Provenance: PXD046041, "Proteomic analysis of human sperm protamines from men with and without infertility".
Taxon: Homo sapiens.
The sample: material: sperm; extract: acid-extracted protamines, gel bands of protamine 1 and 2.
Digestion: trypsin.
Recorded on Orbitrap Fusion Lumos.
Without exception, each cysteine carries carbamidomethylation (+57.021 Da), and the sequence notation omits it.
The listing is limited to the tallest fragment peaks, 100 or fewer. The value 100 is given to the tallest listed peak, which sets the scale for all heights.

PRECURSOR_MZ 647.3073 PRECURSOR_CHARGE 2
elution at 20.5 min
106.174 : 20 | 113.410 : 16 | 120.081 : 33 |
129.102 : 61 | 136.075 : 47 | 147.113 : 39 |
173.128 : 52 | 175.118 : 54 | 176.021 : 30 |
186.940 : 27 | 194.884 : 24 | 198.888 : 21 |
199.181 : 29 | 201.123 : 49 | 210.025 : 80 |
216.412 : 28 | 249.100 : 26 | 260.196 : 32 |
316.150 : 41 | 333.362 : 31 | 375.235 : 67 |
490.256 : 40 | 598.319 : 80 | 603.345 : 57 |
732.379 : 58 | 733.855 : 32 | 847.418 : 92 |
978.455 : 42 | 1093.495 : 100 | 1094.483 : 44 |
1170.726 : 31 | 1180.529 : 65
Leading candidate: LSDMDELDLSR (confidence 0.90)
Modified residues: none
Elemental formula: C52H88N14O22S
Precursor mass error: +6.3 ppm
Bond coverage: 7 of 10
Organism: Homo sapiens
Residues whose order the peaks leave open: L1-S2, D5-E6, L9-S10
Ions assigned:
847.42,y7
375.24,y3
603.35,y5
175.12,y1
173.13,a2
201.12,b2
978.46,y8
316.15,b3
490.26,y4